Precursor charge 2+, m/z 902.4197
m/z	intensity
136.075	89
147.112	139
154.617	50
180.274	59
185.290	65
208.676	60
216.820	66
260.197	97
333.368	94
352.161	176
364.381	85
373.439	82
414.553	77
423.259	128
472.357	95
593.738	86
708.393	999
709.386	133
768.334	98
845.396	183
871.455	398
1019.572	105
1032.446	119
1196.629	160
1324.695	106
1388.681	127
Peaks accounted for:
- imm(Y), 136.075
- y1, 147.112
- y2, 260.197
- b5-CH4SO, 352.161
- y3, 423.259
- y6, 708.393
- y14^2+, 845.396
- y7, 871.455
- b10-CH4SO, 1032.446
- y11, 1388.681
Top hit: GGPGM[Oxidation]QEM[Oxidation]LYPTSYLK - 90%
PTMs: oxidation on M5 and oxidation on M8
Chemical formula: C79H122N18O26S2
Theoretical neutral mass: 1802.8219 Da
Error: +1.6 ppm
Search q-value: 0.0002
Measured neutral mass: 1802.825 Da

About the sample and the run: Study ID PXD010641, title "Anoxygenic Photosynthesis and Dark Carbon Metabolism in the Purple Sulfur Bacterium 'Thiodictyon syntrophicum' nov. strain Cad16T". The sample comes from Candidatus Thiodictyon syntrophicum str. Cad16. Recorded for this sample: strain: Cad16T; genome: GCA_002813775.1; material: cells from in situ dialysis bag culture; medium: autotrophic Pfennig's medium II; setting: Lake Cadagno chemocline, in situ. Enzymatic digestion was performed using trypsin. Fragmentation was carried out by HCD, with Q Exactive as the instrument.